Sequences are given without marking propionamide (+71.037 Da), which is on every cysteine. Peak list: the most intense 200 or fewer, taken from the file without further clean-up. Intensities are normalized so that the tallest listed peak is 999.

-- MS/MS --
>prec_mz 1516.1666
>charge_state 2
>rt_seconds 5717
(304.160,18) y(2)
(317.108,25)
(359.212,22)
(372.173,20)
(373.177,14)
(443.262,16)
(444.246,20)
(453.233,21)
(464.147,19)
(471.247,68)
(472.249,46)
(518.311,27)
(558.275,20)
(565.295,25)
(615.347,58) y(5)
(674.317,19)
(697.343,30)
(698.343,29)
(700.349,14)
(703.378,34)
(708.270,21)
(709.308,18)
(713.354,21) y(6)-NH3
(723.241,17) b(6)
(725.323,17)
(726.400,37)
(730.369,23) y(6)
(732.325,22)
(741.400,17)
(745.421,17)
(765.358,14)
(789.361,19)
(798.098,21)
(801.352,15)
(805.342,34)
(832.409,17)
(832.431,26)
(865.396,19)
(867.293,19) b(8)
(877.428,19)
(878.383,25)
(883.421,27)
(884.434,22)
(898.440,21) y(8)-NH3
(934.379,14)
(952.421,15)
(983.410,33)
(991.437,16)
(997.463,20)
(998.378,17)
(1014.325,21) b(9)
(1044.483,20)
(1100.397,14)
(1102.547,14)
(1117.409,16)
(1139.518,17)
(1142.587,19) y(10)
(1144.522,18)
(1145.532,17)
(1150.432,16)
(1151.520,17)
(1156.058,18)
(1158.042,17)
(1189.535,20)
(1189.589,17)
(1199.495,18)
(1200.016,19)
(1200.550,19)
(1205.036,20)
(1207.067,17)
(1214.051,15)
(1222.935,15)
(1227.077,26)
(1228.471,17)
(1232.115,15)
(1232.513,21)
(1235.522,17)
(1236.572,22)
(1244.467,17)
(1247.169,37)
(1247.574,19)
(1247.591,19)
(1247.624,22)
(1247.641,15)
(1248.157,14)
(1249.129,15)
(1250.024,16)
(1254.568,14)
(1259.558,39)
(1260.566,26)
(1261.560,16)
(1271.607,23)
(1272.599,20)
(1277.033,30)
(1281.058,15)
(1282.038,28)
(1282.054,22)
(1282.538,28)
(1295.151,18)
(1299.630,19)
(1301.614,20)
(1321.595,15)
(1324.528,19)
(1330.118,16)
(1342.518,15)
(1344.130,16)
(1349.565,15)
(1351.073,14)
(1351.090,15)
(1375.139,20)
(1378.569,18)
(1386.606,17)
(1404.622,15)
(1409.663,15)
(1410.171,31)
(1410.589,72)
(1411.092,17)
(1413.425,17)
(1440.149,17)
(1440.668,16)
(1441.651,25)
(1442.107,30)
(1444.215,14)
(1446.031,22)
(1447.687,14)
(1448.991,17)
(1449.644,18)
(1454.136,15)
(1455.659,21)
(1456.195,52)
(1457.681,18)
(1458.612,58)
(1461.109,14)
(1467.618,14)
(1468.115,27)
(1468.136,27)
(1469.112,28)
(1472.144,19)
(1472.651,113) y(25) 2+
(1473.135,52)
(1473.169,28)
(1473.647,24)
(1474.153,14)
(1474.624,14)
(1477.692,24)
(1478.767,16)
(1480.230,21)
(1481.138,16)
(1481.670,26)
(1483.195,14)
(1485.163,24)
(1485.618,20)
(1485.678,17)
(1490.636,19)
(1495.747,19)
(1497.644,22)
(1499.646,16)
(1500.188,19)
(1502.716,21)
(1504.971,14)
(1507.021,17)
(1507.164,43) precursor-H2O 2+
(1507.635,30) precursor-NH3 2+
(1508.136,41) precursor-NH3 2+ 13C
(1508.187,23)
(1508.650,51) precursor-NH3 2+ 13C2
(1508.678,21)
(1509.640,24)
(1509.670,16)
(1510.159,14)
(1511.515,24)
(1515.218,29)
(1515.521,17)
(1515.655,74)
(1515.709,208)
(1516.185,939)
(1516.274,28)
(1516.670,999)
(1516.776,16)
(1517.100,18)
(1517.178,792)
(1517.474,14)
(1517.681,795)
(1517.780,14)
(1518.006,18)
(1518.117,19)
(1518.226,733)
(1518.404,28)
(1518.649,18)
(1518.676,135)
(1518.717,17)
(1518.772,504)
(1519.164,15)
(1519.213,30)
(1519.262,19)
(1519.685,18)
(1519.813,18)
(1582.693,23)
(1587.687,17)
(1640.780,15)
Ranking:
1. SDFEEN[+0.9840]GSM[+15.9949]DNVCLFLNLANDPTIER 30%
2. anything else 70%

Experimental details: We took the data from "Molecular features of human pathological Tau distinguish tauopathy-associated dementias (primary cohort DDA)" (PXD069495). The sample material stems from Homo sapiens. enzyme=trypsin. Spectra from timsTOF Pro.